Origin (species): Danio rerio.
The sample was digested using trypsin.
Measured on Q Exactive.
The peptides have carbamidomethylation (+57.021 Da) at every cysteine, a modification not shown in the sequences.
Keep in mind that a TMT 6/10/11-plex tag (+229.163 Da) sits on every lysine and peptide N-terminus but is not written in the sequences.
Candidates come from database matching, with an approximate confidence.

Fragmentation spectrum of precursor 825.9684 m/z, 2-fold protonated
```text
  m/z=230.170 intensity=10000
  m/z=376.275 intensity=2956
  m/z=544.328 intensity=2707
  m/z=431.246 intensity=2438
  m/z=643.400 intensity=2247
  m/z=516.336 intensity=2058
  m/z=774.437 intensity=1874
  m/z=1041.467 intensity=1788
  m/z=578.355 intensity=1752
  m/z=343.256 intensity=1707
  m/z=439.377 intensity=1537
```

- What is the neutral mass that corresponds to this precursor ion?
  1649.922 Da, the result of (m/z minus 1.00728) times 2.

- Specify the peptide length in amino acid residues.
  11 residues.

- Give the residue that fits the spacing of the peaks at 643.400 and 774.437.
  Between the peaks lies a gap of 131.037, matching methionine (M), for which the residue mass is 131.040.

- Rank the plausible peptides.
  SNLVMIADAMK 99%

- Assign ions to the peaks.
  y1 376.275, y3 578.355, b2 431.246, b3 544.328, b4 643.400, b5 774.437, a3 516.336, cleaved tag 230.170

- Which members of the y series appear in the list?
  y1 and y3.